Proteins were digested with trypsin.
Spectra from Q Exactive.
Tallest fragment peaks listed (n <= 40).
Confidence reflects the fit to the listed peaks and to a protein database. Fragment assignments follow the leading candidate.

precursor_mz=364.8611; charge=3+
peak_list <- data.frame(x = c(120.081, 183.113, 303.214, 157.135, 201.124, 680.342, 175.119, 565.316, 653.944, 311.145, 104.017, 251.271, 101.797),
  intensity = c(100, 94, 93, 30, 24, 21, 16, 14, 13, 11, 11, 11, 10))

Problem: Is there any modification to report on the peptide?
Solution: The answer is no.

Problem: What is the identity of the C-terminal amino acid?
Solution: R (arginine).

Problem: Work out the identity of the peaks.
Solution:
- y1, 175.119
- y2, 303.214
- y4, 565.316
- y5, 680.342
- a2, 201.124
- imm. F, 120.081

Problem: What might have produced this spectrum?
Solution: EVIADFDKR
P(correct): 99%

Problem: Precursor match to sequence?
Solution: Using the theoretical m/z of 364.8610, one obtains an error of +0.3 ppm.

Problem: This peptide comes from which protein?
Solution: Probable siderophore-binding lipoprotein YfiY (yfiY, O31567), residues 169 to 177.

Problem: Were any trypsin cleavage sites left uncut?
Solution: The sequence shows 1: after K8.